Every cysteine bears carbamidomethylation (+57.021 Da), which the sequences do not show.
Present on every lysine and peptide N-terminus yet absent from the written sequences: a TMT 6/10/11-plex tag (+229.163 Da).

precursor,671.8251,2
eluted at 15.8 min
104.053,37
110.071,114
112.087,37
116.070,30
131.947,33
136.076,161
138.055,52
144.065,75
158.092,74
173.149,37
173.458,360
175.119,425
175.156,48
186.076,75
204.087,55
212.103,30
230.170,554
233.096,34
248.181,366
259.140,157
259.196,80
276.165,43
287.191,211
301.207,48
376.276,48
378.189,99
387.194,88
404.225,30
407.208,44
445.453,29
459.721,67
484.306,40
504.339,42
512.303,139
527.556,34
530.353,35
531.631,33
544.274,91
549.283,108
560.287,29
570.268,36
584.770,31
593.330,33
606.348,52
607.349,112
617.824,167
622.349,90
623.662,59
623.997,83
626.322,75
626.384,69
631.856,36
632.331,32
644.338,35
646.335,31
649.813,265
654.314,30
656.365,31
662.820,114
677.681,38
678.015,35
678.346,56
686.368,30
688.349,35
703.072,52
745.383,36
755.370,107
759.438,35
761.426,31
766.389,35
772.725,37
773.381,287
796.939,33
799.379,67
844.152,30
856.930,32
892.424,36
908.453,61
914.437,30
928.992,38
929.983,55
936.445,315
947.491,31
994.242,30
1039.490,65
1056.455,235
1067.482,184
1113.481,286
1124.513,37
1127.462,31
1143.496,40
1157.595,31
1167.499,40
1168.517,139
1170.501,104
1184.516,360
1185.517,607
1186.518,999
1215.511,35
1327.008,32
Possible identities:
* GPCQTYMTR | very strong
Modified residues: only the fixed ones | Theoretical neutral mass: 1341.6372 Da | Precursor error: -1.2 ppm | Explained intensity: 35% | Bond coverage: 6 of 8 | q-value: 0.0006 | Protein's organism: Homo sapiens | Precursor neutral mass: 1341.636 Da
Fragment matches: 104.053 is imm M, 112.087 is imm R-NH3, 136.076 is imm Y, 158.092 is y1-NH3, 175.119 is y1, 230.170 is intact tag, 259.140 is y2-NH3, 259.196 is a1, 276.165 is y2, 287.191 is b1, 407.208 is y3, 544.274 is b3, 570.268 is y4, 654.314 is b4-H2O, 662.820 is parent-H2O++, 745.383 is a5, 755.370 is b5-H2O, 773.381 is b5, 799.379 is y6, 908.453 is a6, 936.445 is b6, 1039.490 is a7, 1056.455 is y8, 1067.482 is b7, 1168.517 is b8

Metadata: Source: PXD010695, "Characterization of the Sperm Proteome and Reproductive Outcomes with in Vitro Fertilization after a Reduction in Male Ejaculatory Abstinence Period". The biological source of the sample is Homo sapiens. Recorded for this sample: material: sperm from semen; clinical group: normal. Proteolysis: trypsin. The instrument was Orbitrap Fusion, and the fragmentation method was HCD.